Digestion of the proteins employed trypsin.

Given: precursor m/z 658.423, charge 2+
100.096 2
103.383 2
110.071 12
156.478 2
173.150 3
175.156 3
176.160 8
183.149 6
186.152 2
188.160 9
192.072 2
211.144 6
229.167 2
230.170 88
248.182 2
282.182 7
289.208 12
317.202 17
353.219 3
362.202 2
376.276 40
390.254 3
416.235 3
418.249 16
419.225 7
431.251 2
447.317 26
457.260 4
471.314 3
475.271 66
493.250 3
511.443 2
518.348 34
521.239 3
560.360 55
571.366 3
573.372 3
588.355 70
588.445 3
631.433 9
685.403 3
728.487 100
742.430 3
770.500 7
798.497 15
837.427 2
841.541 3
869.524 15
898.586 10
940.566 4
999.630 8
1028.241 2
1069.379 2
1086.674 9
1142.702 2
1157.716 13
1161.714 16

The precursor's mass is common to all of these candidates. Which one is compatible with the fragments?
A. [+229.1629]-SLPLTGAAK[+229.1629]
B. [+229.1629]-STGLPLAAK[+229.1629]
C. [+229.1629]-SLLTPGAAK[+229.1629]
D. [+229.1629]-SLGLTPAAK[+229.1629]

Select B ([+229.1629]-STGLPLAAK[+229.1629]).

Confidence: firm
Peak identities: y1 +K[+229.1629] 376.276, y2 +A 447.317, y3 +A 518.348, y4 +L 631.433, y5 +P 728.487, y7 +GL 898.586, y8 +T 999.630, b1 +[+229.1629]-S 317.202, b2 +T 418.249, b3 +G 475.271, b4 +L 588.355, b5 +P 685.403, b6 +L 798.497, b7 +A 869.524, b8 +A 940.566, b3-H2O 457.260, a1 289.208, a2 390.254, a4 560.360, a6 770.500, int(LP-CO) 183.149, int(LP) 211.144, int(PLA) 282.182, int(PLAA) 353.219, tag ion 230.170